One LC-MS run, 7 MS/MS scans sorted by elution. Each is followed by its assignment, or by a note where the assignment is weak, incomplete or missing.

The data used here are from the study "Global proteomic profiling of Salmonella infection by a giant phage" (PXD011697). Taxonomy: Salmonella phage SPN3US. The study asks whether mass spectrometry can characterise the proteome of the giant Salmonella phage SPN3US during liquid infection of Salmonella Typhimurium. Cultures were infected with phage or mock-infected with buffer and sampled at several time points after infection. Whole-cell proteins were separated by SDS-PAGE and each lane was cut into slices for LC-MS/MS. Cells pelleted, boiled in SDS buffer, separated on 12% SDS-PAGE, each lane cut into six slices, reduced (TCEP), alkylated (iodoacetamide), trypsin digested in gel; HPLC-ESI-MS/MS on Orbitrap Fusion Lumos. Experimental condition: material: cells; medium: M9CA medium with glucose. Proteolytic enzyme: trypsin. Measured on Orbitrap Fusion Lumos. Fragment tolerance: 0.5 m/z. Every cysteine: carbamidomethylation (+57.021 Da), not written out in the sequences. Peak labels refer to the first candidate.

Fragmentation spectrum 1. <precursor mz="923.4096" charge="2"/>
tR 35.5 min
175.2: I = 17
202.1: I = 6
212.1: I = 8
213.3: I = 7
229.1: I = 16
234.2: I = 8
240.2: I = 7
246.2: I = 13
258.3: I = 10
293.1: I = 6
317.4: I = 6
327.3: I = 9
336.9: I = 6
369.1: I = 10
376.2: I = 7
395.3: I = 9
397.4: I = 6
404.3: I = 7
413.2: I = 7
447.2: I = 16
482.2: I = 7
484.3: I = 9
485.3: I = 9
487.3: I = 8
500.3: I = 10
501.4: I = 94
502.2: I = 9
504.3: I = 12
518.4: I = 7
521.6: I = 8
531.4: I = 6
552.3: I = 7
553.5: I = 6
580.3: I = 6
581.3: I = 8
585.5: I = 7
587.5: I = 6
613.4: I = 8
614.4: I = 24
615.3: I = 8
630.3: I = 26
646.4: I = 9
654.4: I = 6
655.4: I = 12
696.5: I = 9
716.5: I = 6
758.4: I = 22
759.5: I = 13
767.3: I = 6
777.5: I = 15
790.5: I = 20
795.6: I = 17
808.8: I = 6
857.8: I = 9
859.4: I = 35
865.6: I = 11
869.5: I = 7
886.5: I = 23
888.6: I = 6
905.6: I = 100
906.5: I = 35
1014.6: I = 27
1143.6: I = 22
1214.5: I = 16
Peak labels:
mz,ion
175.2,y(1)+
246.2,y(2)+
317.4,y(3)+
404.3,y(4)+
501.4,y(5)+
630.3,y(6)+
758.4,y(7)+
886.5,y(8)+
1014.6,y(9)+
1143.6,y(10)+
1214.5,y(11)+
229.1,b(2)+
447.2,b(3)+
504.3,b(4)+
484.3,y(5)-NH3+
613.4,y(6)-NH3+
869.5,y(8)-NH3+
212.1,b(2)-NH3+
487.3,b(4)-NH3+
614.4,b(5)-H2O+
502.2,y(5)+ isotope
759.5,y(7)+ isotope
Proposed peptides:
1. NNW[Dioxidation]GQAEQQQEPSAAR - 90%

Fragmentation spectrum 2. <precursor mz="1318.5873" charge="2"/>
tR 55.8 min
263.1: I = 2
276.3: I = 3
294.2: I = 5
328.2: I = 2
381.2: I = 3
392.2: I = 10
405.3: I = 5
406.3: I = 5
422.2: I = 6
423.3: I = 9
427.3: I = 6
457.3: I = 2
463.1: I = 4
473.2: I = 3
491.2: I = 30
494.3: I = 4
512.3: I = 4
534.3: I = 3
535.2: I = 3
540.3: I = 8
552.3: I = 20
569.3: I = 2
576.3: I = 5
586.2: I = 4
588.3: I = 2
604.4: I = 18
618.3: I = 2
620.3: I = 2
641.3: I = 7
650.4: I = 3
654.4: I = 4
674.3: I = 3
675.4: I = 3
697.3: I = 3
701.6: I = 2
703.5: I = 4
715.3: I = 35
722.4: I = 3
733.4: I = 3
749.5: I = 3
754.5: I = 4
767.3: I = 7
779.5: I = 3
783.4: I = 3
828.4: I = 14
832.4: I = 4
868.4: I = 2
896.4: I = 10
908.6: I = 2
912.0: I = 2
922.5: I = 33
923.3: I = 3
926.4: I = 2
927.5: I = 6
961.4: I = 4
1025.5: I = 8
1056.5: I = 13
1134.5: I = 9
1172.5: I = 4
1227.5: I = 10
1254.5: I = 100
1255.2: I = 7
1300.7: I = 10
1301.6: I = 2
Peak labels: none
Proposed peptides: no peptide assigned

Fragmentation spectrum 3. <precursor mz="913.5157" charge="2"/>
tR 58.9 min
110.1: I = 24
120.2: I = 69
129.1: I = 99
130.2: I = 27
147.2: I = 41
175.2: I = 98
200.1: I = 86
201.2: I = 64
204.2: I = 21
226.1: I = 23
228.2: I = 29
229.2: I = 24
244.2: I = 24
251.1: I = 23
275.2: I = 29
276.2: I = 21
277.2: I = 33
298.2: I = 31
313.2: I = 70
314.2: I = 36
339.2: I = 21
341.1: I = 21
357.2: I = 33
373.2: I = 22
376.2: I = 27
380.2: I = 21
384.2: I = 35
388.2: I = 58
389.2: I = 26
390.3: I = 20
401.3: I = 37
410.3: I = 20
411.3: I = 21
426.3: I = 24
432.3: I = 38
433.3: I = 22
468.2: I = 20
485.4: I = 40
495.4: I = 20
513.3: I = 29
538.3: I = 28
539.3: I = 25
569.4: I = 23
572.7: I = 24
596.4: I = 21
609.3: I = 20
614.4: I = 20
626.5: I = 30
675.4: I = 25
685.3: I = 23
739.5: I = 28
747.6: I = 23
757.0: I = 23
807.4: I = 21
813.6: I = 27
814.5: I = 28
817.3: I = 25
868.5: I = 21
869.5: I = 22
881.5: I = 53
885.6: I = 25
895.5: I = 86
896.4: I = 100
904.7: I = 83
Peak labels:
mz,ion
147.2,y(1)+
275.2,y(2)+
388.2,y(3)+
485.4,y(4)+
614.4,y(5)+
757.0,y(13)++
813.6,y(14)++
200.1,b(2)+
313.2,b(3)+
426.3,b(4)+
747.6,b(7)+
129.1,y(1)-H2O+
596.4,y(5)-H2O+
110.1,imm(H)
Proposed peptides:
1. AQIILAHYVSDEPLKK at M+1 - 99%

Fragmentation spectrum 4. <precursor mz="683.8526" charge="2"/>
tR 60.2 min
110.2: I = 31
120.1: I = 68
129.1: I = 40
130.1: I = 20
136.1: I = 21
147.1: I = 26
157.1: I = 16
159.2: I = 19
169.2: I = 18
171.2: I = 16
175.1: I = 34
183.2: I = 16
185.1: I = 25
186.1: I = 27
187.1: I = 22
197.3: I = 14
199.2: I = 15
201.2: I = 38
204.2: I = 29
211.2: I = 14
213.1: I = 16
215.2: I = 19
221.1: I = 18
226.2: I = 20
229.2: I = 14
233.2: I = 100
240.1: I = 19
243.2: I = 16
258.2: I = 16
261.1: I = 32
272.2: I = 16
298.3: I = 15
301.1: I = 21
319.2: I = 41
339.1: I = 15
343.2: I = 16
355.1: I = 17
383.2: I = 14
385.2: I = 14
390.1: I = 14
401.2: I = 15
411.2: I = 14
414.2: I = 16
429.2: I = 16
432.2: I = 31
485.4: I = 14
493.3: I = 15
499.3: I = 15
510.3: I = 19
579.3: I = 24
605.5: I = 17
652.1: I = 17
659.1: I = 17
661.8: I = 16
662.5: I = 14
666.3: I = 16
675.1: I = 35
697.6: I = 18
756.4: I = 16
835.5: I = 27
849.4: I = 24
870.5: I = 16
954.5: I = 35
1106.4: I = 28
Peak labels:
mz,ion
147.1,y(1)+
204.2,y(2)+
319.2,y(3)+
432.2,y(4)+
579.3,y(5)+
849.4,y(8)+
1106.4,y(10)+
261.1,b(2)+
390.1,b(3)+
129.1,y(1)-H2O+
186.1,y(2)-H2O+
301.1,y(3)-H2O+
414.2,y(4)-H2O+
243.2,b(2)-H2O+
233.2,a(2)+
675.1,prec-H2O++
Proposed peptides:
1. FIEQGNVFIN[Deamidated]GK - 99%

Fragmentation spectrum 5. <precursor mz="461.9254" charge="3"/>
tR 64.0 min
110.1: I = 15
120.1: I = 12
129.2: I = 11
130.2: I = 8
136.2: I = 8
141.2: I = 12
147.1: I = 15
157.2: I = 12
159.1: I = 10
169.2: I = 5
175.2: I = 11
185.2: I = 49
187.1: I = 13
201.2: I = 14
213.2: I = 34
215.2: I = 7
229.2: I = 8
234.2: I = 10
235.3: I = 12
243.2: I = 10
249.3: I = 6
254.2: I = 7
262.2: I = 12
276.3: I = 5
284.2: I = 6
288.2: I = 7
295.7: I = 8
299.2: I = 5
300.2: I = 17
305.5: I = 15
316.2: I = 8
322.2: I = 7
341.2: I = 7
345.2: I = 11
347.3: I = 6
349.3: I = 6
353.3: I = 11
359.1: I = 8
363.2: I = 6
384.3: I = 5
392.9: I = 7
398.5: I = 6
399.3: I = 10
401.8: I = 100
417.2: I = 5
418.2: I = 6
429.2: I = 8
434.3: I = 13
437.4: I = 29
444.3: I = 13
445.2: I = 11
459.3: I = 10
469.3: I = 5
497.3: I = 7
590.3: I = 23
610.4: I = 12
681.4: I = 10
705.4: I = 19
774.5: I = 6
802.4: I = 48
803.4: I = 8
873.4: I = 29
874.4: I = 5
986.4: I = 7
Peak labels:
mz,ion
147.1,y(1)+
418.2,y(4)+
774.5,y(8)+
444.3,y(9)++
497.3,b(4)+
249.3,b(4)++
610.4,b(5)+
434.3,b(8)++
129.2,y(1)-H2O+
201.2,y(2)-NH3+
288.2,y(3)-NH3+
169.2,a(2)+
469.3,a(4)+
110.1,imm(H)
136.2,imm(Y)
Proposed peptides:
1. [Delta:H(2)C(2)]-IGYHLGEAVLSAK - 35%

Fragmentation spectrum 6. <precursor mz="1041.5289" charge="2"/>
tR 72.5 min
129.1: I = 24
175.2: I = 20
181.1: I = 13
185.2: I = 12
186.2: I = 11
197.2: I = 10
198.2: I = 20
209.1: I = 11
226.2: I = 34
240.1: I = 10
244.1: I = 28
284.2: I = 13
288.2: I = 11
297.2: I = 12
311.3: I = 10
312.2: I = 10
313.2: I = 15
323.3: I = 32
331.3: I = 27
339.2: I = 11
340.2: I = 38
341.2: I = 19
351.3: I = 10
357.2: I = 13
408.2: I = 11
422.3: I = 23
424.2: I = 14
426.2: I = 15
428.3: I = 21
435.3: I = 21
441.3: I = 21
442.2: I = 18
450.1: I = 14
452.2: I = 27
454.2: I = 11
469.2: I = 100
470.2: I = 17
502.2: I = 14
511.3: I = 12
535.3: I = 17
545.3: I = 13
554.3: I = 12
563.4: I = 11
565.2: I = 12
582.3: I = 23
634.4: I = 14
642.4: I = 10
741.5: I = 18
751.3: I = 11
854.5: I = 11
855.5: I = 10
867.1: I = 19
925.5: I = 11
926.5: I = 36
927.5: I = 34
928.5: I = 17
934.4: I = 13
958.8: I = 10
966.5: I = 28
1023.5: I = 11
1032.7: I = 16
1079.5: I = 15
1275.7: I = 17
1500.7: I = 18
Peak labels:
mz,ion
351.3,y(3)+
422.3,y(4)+
535.3,y(5)+
634.4,y(6)+
1275.7,y(12)+
1500.7,y(15)+
226.2,b(2)+
340.2,b(3)+
469.2,b(4)+
582.3,b(5)+
129.1,y(1)-H2O+
209.1,b(2)-NH3+
323.3,b(3)-NH3+
452.2,b(4)-NH3+
565.2,b(5)-NH3+
198.2,a(2)+
312.2,a(3)+
441.3,a(4)+
554.3,a(5)+
1032.7,prec-H2O++
470.2,b(4)+ isotope
Proposed peptides:
1. [Delta:H(2)C(2)]-QANELPGAPSQEEAVIAFGK - 40%

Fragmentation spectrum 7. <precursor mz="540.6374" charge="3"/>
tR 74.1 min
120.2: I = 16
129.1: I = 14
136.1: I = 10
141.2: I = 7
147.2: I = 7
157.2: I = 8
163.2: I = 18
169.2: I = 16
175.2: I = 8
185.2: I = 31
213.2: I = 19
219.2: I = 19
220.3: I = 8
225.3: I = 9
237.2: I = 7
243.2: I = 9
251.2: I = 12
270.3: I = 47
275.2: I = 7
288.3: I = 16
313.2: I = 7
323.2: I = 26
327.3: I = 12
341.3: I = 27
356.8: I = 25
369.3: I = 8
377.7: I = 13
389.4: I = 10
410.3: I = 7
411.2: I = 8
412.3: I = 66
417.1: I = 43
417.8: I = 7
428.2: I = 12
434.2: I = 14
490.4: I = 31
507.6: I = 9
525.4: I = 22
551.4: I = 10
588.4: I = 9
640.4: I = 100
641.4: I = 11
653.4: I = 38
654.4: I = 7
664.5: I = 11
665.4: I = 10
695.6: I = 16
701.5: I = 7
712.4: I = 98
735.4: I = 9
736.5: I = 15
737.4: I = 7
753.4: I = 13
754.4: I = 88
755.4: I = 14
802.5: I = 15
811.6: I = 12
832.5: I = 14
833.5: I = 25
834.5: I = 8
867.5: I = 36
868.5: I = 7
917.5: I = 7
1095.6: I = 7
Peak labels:
mz,ion
147.2,y(1)+
275.2,y(2)+
389.4,y(3)+
490.4,y(4)+
653.4,y(5)+
327.3,y(5)++
754.4,y(6)+
867.5,y(7)+
1095.6,y(9)+
213.2,b(2)+
341.3,b(3)+
412.3,b(4)+
525.4,b(5)+
640.4,b(6)+
753.4,b(7)+
129.1,y(1)-H2O+
323.2,b(3)-H2O+
735.4,b(7)-H2O+
664.5,b(12)-H2O++
185.2,a(2)+
313.2,a(3)+
377.7,b(7)++ or y(6)++
434.2,y(7)++ or b(8)++
736.5,y(6)-H2O+ or b(7)-NH3+
136.1,imm(Y)
641.4,b(6)+ isotope
654.4,y(5)+ isotope
755.4,y(6)+ isotope
868.5,y(7)+ isotope
Proposed peptides:
1. [Delta:H(2)C(2)]-VSQALDILTYTNKK - 90%